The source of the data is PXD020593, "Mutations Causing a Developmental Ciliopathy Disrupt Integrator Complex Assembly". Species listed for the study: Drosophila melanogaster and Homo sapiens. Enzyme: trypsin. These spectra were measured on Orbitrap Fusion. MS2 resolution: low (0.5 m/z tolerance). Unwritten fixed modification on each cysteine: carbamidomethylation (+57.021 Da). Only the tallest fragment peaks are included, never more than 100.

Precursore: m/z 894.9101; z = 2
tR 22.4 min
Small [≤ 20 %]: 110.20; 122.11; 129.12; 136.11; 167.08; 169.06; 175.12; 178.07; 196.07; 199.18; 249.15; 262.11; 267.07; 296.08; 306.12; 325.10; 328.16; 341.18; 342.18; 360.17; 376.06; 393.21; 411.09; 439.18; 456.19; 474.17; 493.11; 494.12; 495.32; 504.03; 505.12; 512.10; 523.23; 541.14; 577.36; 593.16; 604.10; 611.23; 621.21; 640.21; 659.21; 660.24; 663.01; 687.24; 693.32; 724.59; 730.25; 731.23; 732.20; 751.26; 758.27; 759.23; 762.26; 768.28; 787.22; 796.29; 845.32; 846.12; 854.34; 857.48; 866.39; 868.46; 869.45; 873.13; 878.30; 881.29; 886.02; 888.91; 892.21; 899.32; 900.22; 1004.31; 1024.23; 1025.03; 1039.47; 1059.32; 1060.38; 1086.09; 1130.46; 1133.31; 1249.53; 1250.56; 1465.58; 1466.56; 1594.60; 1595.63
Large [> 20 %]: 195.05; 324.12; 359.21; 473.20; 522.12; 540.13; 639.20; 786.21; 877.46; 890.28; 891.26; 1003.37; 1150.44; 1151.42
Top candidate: GHESEVFICAWNPSR (confident)
Chemical formula: C78H113N23O24S; Mass error: +0.4 ppm; Matched intensity: 79%; Backbone bonds with an ion: 14 of 14; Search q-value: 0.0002; Neutral mass: 1787.806 Da
Peak identities: a_2 = 167.08 | y_1 = 175.12 | b_2 = 195.05 | y_2 = 262.11 | a_3 = 296.08 | b_3-H2O = 306.12 | b_3 = 324.12 | y_3-H2O = 341.18 | y_3-NH3 = 342.18 | y_3 = 359.21 | y_3 isotope = 360.17 | b_4-H2O = 393.21 | b_4 = 411.09 | y_4-NH3 = 456.19 | y_4 = 473.20 | y_4 isotope = 474.17 | a_5 = 512.10 | b_5-H2O = 522.12 | b_5-H2O isotope = 523.23 | b_5 = 540.13 | b_5 isotope = 541.14 | a_6 = 611.23 | b_6-H2O = 621.21 | b_6 = 639.20 | b_6 isotope = 640.21 | y_5 = 659.21 | y_5 isotope = 660.24 | y_6 = 730.25 | y_6 isotope = 731.23 | a_7 = 758.27 | b_7-H2O = 768.28 | b_7 = 786.21 | b_7 isotope = 787.22 | y_14^2+ = 866.39 | b_8-H2O = 881.29 | prec-H2O^2+ = 886.02 | y_7 = 890.28 | y_7 isotope = 891.26 | b_8 = 899.32 | b_8 isotope = 900.22 | y_8 = 1003.37 | y_8 isotope = 1004.31 | b_9 = 1059.32 | b_9 isotope = 1060.38 | b_10 = 1130.46 | y_9 = 1150.44 | y_9 isotope = 1151.42 | y_10 = 1249.53 | y_10 isotope = 1250.56 | y_12 = 1465.58 | y_12 isotope = 1466.56 | y_13 = 1594.60 | y_13 isotope = 1595.63